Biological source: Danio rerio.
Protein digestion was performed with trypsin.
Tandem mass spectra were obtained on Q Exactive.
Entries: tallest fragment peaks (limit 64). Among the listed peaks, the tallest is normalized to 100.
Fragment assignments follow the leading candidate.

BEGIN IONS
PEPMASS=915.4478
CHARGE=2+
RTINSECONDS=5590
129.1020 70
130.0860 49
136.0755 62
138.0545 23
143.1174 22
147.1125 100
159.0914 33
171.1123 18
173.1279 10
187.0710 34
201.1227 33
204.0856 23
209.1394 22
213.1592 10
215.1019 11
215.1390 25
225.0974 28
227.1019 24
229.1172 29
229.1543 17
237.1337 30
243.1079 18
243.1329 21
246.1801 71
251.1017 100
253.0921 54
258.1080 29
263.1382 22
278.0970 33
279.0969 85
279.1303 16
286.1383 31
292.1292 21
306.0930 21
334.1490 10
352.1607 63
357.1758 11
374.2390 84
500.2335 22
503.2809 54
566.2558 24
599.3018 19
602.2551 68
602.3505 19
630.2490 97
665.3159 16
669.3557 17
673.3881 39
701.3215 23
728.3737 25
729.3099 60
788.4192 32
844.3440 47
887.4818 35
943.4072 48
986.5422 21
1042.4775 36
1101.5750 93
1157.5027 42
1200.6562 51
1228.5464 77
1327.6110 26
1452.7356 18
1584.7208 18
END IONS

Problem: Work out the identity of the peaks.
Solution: 147.1125 is y1, 251.1017 is a2, 630.2490 is b5, 1101.5750 is y11, 279.0969 is b2, 374.2390 is y4, 1228.5464 is b11, 246.1801 is y2, 129.1020 is y1-H2O, 602.2551 is a5, 352.1607 is int(VDH), 136.0755 is imm(Y), 729.3099 is b6, 253.0921 is int(DH), 503.2809 is y5, 1200.6562 is y12, 130.0860 is y1-NH3, 943.4072 is b8, 844.3440 is b7, 1157.5027 is b10, 673.3881 is y7, 1042.4775 is b9, 887.4818 is y9, 187.0710 is int(DA), 201.1227 is int(VE-CO), 788.4192 is y8, 286.1383 is int(VDA), 237.1337 is int(HV), 229.1172 is int(VE), 258.1080 is int(EGA), 225.0974 is int(DH-CO), 1327.6110 is b12, 701.3215 is a6, 143.1174 is int(AV-CO), 209.1394 is int(HV-CO), 263.1382 is int(YV), 986.5422 is y10, 602.3505 is y6, 1452.7356 is y14, 1584.7208 is b15, 171.1123 is int(AV), 229.1543 is y2-NH3, 669.3557 is y13++, 215.1019 is int(VD), 357.1758 is int(AVEG)

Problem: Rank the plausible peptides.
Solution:
* DYVDHVDVVDAVEGAVK (0.99)